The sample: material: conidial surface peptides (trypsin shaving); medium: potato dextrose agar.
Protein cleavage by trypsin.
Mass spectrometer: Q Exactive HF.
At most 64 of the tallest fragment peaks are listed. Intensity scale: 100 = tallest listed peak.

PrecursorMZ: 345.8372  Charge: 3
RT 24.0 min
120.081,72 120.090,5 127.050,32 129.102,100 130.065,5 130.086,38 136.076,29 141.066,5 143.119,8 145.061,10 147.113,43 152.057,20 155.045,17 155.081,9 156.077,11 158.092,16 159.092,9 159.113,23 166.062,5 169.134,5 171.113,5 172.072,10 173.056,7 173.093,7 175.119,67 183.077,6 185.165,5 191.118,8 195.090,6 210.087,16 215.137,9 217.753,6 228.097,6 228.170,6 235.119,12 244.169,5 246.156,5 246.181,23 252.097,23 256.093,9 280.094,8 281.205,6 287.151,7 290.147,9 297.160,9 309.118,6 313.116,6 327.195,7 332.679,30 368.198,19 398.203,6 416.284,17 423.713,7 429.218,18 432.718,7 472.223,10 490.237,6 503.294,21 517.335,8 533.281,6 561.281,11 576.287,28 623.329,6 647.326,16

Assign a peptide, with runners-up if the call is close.
GNEAAFRDR
Match confidence: 0.99
Other candidates: none close

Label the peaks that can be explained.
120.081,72 [imm. F] 120.090,5 [?] 127.050,32 [?] 129.102,100 [?] 130.065,5 [?] 130.086,38 [?] 136.076,29 [?] 141.066,5 [?] 143.119,8 [?] 145.061,10 [?] 147.113,43 [?] 152.057,20 [?] 155.045,17 [b2-NH3] 155.081,9 [?] 156.077,11 [?] 158.092,16 [y1-NH3] 159.092,9 [?] 159.113,23 [?] 166.062,5 [?] 169.134,5 [?] 171.113,5 [?] 172.072,10 [b2] 173.056,7 [?] 173.093,7 [?] 175.119,67 [y1] 183.077,6 [?] 185.165,5 [?] 191.118,8 [?] 195.090,6 [?] 210.087,16 [?] 215.137,9 [?] 217.753,6 [?] 228.097,6 [?] 228.170,6 [?] 235.119,12 [?] 244.169,5 [?] 246.156,5 [?] 246.181,23 [?] 252.097,23 [?] 256.093,9 [?] 280.094,8 [?] 281.205,6 [?] 287.151,7 [?] 290.147,9 [y2] 297.160,9 [y4 2+] 309.118,6 [?] 313.116,6 [?] 327.195,7 [?] 332.679,30 [y5 2+] 368.198,19 [y6 2+] 398.203,6 [?] 416.284,17 [?] 423.713,7 [y7-H2O 2+] 429.218,18 [y3-NH3] 432.718,7 [y7 2+] 472.223,10 [?] 490.237,6 [internal AFRD] 503.294,21 [?] 517.335,8 [?] 533.281,6 [?] 561.281,11 [?] 576.287,28 [y4-NH3] 623.329,6 [?] 647.326,16 [y5-NH3]

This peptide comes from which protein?
Hyaluronan/mRNA-binding protein domain-containing protein (An02g06710, A0A3F3RJ05, Aspergillus niger), residues 67 to 75; it is shared, with other genes numbering 7.

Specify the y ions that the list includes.
y1, y2, y4, y5, y6 and y7.